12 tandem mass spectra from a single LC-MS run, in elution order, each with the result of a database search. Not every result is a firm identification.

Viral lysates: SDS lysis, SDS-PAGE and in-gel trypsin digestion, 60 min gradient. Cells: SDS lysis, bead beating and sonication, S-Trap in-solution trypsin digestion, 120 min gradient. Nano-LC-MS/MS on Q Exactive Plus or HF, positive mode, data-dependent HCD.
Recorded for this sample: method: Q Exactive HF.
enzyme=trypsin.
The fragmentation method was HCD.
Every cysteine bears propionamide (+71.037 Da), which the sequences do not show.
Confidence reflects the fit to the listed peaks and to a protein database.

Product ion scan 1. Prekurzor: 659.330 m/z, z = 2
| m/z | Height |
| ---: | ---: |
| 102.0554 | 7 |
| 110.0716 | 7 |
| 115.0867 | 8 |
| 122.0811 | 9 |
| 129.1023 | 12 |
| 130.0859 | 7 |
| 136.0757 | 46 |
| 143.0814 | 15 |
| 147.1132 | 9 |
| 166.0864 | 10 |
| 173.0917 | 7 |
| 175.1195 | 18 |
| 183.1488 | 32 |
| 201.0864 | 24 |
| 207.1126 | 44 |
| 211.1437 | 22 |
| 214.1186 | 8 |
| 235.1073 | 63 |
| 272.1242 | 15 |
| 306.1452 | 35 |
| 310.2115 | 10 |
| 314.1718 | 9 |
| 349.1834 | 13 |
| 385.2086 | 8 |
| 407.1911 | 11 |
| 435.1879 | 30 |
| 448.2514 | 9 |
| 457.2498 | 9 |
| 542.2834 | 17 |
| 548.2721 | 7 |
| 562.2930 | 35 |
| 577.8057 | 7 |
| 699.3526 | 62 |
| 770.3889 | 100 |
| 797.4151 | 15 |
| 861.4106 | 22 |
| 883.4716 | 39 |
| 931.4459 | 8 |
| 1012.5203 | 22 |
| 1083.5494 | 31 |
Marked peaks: none made
Putative peptide: none found

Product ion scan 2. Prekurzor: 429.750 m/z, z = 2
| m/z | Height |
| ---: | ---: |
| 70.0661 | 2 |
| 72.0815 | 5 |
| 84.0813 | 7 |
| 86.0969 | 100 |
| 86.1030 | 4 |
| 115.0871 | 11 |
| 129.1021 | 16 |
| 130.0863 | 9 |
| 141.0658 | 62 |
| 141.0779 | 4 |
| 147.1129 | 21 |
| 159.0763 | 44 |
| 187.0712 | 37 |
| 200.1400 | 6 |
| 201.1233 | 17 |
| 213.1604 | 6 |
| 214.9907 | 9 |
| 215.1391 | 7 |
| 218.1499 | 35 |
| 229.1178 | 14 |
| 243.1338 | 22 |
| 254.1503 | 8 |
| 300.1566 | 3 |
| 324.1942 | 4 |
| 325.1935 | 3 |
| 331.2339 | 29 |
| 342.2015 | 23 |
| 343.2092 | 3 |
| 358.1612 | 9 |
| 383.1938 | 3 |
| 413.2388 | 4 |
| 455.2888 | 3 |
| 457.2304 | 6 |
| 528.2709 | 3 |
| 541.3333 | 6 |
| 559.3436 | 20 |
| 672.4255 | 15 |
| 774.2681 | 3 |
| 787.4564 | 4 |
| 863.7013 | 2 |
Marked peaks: 84.0813 = immonium K-NH3; 86.0969 = immonium L/I; 129.1021 = y1-H2O; 130.0863 = y1-NH3; 147.1129 = y1; 159.0763 = a2; 187.0712 = b2; 200.1400 = y2-H2O; 201.1233 = y2-NH3; 218.1499 = y2; 229.1178 = int(DL); 300.1566 = b3; 331.2339 = y3; 342.2015 = int(DLI); 413.2388 = b4; 455.2888 = int(LIN[Deamidated]I); 457.2304 = int(DLIN[Deamidated]); 528.2709 = b5; 559.3436 = y5; 672.4255 = y6; 787.4564 = y7
Putative peptide: ADLIN[Deamidated]IAK
Certainty: very strong
Next best: none close

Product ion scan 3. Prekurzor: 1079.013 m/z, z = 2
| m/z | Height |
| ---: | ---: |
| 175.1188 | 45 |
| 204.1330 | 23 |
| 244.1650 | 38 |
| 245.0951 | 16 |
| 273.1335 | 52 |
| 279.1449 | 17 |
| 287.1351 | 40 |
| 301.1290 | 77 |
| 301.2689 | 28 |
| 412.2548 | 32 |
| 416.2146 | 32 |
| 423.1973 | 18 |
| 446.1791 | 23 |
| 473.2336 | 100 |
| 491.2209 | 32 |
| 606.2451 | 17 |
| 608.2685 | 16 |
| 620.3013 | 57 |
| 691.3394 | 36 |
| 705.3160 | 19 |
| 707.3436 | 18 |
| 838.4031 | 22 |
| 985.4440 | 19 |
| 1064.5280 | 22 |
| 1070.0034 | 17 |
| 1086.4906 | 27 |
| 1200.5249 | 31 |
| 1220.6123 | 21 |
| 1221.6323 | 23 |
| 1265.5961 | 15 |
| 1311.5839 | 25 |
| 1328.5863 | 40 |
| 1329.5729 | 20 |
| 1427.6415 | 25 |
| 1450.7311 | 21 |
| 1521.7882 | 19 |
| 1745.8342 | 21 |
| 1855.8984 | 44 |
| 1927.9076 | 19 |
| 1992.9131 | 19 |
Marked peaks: 175.1188 = y1; 273.1335 = a2; 287.1351 = int(TQG); 301.1290 = b2; 446.1791 = b3-H2O; 491.2209 = y4; 606.2451 = y5; 705.3160 = y6; 1064.5280 = y9; 1220.6123 = y11; 1450.7311 = b12
Putative peptide: HYYQNTQGVIFVVDSNDR selected as M+2
Certainty: very weak
Next best: HYYQNTQ[Deamidated]GVIFVVDSNDR selected as M+1 [very weak]; HYYQN[Deamidated]TQGVIFVVDSNDR selected as M+1 [very weak]; HYYQ[Deamidated]NTQGVIFVVDSNDR selected as M+1 [very weak]

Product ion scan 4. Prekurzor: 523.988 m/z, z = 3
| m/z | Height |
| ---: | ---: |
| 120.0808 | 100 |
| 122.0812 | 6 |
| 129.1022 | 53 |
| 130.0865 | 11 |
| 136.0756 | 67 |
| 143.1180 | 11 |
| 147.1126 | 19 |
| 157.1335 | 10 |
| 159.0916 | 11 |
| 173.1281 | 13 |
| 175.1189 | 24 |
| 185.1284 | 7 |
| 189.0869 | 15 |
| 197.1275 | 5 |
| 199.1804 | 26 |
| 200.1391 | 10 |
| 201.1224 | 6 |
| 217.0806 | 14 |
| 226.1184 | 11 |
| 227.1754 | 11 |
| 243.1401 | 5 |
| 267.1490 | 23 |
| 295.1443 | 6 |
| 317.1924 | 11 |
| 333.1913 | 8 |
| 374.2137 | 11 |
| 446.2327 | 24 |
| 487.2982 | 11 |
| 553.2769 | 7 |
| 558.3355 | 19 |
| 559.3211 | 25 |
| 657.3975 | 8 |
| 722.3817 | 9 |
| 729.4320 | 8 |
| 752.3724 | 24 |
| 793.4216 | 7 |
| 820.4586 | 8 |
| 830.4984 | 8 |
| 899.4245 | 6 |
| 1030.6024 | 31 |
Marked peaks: 136.0756 = immonium Y; 175.1189 = y1; 199.1804 = a2; 227.1754 = b2; 374.2137 = y3; 487.2982 = y4; 558.3355 = y5; 657.3975 = y6; 820.4586 = y7; 1030.6024 = y9
Putative peptide: ILANKPLYVALAQR
Certainty: very strong
Next best: none close

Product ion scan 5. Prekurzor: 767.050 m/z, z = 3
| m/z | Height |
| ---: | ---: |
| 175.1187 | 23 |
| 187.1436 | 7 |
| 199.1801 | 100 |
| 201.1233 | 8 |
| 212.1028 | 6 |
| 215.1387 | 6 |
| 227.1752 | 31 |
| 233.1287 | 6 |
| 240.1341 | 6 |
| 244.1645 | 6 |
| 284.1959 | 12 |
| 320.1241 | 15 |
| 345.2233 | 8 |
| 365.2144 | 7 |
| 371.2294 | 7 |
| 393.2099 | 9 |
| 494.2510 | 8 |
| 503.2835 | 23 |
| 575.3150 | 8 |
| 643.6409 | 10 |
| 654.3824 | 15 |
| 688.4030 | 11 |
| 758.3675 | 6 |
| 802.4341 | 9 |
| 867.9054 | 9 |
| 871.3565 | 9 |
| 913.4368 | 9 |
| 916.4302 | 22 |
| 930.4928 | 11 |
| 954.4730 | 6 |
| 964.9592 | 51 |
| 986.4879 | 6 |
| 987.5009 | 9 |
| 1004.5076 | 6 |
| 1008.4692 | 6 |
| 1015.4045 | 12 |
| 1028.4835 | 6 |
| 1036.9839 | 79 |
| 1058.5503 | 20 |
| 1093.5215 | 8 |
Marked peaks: 175.1187 = y1; 187.1436 = int(LT-CO); 199.1801 = a2; 215.1387 = int(LT); 227.1752 = b2; 284.1959 = b3; 345.2233 = y3; 371.2294 = b4; 575.3150 = y5; 688.4030 = y6; 867.9054 = y16++; 916.4302 = y17++; 930.4928 = y9; 964.9592 = y18++; 1008.4692 = y19++; 1028.4835 = y20-NH3++; 1036.9839 = y20++; 1058.5503 = y10; 1093.5215 = y21++
Putative peptide: LIGSPPGYVGYDQGGQLTEAVR and a sodium ion in place of a proton (+21.982 Da), position not fixed by the fragments
Certainty: strong
Next best: none close

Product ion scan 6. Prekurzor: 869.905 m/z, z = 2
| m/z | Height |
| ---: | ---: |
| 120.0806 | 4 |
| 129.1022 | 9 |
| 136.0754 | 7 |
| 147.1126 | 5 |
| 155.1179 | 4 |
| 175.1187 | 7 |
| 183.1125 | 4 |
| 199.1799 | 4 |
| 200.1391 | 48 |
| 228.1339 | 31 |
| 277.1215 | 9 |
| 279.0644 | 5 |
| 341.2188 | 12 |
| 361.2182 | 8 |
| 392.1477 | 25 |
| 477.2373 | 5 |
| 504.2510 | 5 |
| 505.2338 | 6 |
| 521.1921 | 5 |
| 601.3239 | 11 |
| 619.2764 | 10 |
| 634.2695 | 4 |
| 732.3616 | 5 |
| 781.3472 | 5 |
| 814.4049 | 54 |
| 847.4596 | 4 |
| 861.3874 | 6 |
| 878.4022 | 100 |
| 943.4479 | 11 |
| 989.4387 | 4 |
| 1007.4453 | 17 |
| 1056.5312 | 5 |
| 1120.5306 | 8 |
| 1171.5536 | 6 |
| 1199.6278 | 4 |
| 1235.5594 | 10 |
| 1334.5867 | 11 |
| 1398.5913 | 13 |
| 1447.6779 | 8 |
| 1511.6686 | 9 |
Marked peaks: 175.1187 = y1; 200.1391 = a2; 228.1339 = b2; 277.1215 = int(LM[Dioxidation]); 279.0644 = int(M[Dioxidation]D); 341.2188 = b3; 361.2182 = y3; 392.1477 = int(LM[Dioxidation]D); 504.2510 = b4; 505.2338 = int(ILM[Dioxidation]D); 521.1921 = int(M[Dioxidation]DLE); 619.2764 = b5; 732.3616 = b6; 781.3472 = y7; 814.4049 = y8-CH4SO; 878.4022 = y8; 943.4479 = y9-CH4SO; 989.4387 = y9-H2O; 1007.4453 = y9; 1056.5312 = y10-CH4SO; 1120.5306 = y10; 1171.5536 = y11-CH4SO; 1235.5594 = y11; 1334.5867 = y12-CH4SO; 1398.5913 = y12; 1447.6779 = y13-CH4SO; 1511.6686 = y13
Putative peptide: NILM[Dioxidation]DLEPGTM[Oxidation]DSVR
Certainty: moderate
Next best: NILM[Dioxidation]DLEP[Oxidation]GTMDSVR [very weak]

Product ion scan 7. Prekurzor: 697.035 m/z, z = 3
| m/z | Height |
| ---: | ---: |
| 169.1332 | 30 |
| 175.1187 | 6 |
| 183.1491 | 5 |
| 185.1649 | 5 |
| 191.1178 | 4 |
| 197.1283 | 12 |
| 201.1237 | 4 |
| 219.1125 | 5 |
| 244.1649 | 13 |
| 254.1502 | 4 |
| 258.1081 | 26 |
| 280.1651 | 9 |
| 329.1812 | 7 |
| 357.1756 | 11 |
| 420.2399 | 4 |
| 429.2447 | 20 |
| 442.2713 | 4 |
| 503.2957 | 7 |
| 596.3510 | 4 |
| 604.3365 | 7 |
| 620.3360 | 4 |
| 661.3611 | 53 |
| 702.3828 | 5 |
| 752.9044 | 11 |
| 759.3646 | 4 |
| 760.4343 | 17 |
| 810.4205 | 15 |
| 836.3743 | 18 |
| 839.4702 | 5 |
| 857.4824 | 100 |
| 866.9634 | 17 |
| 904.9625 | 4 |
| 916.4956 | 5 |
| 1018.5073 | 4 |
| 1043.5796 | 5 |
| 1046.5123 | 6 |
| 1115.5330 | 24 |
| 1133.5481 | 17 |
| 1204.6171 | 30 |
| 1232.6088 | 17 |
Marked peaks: none made
Putative peptide: no reliable match

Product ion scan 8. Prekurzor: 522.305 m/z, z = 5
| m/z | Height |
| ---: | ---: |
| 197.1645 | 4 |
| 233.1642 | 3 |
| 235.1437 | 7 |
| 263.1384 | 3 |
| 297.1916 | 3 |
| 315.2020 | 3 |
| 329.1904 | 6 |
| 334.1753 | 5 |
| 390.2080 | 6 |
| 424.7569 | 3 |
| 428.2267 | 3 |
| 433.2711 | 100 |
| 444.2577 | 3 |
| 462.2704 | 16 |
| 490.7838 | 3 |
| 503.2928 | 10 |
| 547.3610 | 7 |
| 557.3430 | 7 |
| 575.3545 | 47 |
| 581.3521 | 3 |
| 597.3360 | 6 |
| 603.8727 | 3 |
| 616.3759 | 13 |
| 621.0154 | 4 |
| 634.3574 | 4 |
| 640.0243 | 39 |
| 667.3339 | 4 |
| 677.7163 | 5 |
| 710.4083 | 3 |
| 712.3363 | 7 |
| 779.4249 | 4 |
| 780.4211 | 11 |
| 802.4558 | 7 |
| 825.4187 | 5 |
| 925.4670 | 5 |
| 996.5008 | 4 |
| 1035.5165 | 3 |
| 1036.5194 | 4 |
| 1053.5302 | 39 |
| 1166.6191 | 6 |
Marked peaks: 297.1916 = b3-H2O; 315.2020 = b3; 329.1904 = y3; 334.1753 = int(SVF); 424.7569 = y8-NH3++; 433.2711 = y8++; 444.2577 = b4-H2O; 462.2704 = b4; 490.7838 = y9++; 547.3610 = a5; 557.3430 = b5-H2O; 575.3545 = b5; 581.3521 = y5-NH3; 597.3360 = y16+++; 603.8727 = y11++; 621.0154 = y17+++; 634.3574 = b12-NH3++; 640.0243 = y18+++; 677.7163 = y19+++
Putative peptide: KSVFIIGATNRPDIIDPAVLRPGR selected as M+2
Certainty: strong
Next best: none close

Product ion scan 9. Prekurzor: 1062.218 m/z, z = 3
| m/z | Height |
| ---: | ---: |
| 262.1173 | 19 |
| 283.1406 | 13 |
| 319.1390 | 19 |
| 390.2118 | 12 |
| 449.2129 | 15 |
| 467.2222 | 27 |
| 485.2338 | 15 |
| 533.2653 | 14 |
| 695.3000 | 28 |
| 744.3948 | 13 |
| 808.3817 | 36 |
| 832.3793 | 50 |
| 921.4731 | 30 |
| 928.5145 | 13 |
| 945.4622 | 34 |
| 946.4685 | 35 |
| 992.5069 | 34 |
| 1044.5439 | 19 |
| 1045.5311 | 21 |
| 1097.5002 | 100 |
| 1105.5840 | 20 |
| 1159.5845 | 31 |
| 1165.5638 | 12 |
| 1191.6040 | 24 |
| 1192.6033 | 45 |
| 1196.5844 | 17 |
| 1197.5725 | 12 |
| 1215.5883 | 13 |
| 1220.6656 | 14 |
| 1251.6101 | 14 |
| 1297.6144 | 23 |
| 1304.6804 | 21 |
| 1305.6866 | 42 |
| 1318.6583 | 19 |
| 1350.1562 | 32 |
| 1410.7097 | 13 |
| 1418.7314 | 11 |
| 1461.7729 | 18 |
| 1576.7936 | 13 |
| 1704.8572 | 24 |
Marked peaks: 390.2118 = y3; 1045.5311 = y19-NH3++; 1097.5002 = y9; 1196.5844 = y10; 1297.6144 = y11; 1410.7097 = y12; 1418.7314 = b13
Putative peptide: MKEVAEAFLGKDVPSAVITVPAYFNDSQR selected as M+2
Certainty: weak
Next best: none close

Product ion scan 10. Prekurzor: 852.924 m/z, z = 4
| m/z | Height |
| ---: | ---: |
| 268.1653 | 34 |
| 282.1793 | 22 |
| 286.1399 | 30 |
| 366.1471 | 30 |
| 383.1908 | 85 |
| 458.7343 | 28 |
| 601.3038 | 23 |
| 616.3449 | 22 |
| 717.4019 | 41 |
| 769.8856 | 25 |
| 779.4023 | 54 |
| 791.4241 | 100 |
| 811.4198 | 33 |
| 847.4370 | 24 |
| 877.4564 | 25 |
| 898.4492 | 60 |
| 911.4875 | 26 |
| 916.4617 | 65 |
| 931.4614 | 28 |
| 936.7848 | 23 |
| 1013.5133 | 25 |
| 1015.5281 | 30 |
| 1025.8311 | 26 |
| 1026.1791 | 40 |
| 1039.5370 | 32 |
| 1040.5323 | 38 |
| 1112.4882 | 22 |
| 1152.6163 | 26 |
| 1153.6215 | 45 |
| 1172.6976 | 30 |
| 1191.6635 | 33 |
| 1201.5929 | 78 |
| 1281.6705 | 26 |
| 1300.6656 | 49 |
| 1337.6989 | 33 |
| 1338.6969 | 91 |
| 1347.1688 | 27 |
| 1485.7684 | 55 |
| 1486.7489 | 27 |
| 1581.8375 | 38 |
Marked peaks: 268.1653 = int(PAV); 282.1793 = int(PAI); 286.1399 = int(AVD); 383.1908 = int(PAVD); 458.7343 = y7++; 601.3038 = y10++; 616.3449 = y5; 779.4023 = y6; 791.4241 = y14++; 898.4492 = y24+++; 916.4617 = y7; 936.7848 = y25+++; 1015.5281 = y8; 1025.8311 = y28+++; 1201.5929 = y10; 1300.6656 = y11; 1347.1688 = y24++; 1581.8375 = y14
Putative peptide: GIYPAVDPLDSTSTM[Oxidation]LQPAIVGEVHYEIAQR plus a sodium ion in place of a proton (+21.982 Da), site not determined
Certainty: very weak
Next best: none close

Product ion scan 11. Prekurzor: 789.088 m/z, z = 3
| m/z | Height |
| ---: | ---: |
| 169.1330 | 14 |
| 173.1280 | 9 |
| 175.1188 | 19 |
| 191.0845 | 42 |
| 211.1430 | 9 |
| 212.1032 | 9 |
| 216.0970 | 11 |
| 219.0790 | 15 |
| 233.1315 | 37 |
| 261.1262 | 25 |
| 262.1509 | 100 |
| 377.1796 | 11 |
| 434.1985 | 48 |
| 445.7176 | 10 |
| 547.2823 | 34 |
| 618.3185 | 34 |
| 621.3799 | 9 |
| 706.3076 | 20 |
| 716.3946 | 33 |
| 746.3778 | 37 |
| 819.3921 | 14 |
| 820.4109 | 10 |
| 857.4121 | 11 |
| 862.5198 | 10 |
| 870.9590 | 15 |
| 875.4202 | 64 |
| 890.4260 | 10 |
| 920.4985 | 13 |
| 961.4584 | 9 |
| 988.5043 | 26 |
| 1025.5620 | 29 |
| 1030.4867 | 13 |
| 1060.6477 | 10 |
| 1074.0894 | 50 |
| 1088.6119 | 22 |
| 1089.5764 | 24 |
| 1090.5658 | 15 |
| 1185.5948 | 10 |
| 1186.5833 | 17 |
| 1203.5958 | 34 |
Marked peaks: 175.1188 = y1; 191.0845 = a2; 219.0790 = b2; 621.3799 = y5; 716.3946 = y19+++; 862.5198 = y7; 870.9590 = y15++; 920.4985 = y16++; 1025.5620 = y18++; 1074.0894 = y19++; 1088.6119 = y9
Putative peptide: M[Oxidation]APPLVTLLSSEPEIQYVALR, carrying a sodium ion in place of a proton (+21.982 Da) at an undetermined site
Certainty: weak
Next best: none close

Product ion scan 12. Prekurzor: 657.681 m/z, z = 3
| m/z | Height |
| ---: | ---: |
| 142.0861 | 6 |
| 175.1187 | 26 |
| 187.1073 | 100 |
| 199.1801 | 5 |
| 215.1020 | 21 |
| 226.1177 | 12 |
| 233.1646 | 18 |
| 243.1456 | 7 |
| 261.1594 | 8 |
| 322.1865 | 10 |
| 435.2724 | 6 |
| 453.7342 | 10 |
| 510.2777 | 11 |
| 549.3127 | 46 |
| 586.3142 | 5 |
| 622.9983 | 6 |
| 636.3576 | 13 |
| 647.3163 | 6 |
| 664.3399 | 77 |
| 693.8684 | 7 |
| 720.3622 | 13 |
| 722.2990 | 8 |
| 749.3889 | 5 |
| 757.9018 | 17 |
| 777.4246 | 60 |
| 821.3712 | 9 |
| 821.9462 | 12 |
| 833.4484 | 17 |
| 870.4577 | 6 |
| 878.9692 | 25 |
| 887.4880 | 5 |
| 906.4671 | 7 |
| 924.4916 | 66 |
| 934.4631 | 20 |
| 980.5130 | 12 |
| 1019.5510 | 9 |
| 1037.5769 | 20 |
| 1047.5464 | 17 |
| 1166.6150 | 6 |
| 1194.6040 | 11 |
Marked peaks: 175.1187 = y1; 187.1073 = a2; 215.1020 = b2; 233.1646 = int(LF-CO); 243.1456 = int(NK); 261.1594 = int(LF); 322.1865 = y2; 435.2724 = y3; 549.3127 = y4; 586.3142 = y14+++; 647.3163 = y5-NH3; 664.3399 = y5; 693.8684 = y11++; 722.2990 = b6; 749.3889 = y12-NH3++; 757.9018 = y12++; 777.4246 = y6; 821.3712 = b7; 821.9462 = y13++; 870.4577 = y14-NH3++; 878.9692 = y14++; 906.4671 = a8; 924.4916 = y7; 934.4631 = b8; 1019.5510 = a9; 1037.5769 = y8; 1047.5464 = b9; 1166.6150 = a10; 1194.6040 = b10
Putative peptide: DVNKQDVLLFIDNIFR + a sodium ion in place of a proton (+21.982 Da) (site open)
Certainty: strong
Next best: none close